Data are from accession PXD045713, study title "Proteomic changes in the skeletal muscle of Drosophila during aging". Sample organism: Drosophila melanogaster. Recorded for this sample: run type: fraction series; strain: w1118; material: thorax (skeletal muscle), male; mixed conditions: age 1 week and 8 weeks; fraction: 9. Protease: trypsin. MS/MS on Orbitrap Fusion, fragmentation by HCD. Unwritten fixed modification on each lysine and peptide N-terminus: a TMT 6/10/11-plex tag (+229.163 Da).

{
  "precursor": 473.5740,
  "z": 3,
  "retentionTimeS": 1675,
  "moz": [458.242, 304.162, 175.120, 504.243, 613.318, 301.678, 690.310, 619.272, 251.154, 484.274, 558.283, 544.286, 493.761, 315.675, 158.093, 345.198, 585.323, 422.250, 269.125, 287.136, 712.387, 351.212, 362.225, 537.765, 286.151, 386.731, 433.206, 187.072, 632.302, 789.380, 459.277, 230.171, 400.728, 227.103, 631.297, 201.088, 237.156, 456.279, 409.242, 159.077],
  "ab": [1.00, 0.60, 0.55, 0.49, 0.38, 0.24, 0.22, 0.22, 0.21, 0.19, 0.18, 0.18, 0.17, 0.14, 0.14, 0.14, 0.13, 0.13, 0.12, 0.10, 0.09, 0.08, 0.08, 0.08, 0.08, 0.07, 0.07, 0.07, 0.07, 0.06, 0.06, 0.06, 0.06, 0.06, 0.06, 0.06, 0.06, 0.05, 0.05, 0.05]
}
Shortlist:
#1 DREVADAEER | 0.99
Molecular formula: C54[13C]4H96N17[15N]O23; Mass error: +0.1 ppm; Explained intensity: 79%; Cleavages seen: 9 of 9; Precursor neutral mass: 1417.700 Da; Residues the ladder does not order: none
Interpreted peaks: {"y1-17": 158.09, "internal-AD-28": 159.08, "y1": 175.12, "internal-AD": 187.07, "internal-AE": 201.09, "intact tag": 230.17, "b2^2": 251.15, "y2-18": 286.15, "y2-17": 287.14, "y2": 304.16, "b3^2": 315.68, "b1": 345.20, "b5^2": 400.73, "y3": 433.21, "b6^2": 458.24, "b2-17": 484.27, "b7^2": 493.76, "y4": 504.24, "y9^2": 537.77, "b8^2": 558.28, "b3-17": 613.32, "y5": 619.27, "y6": 690.31, "b4-17": 712.39, "y7": 789.38}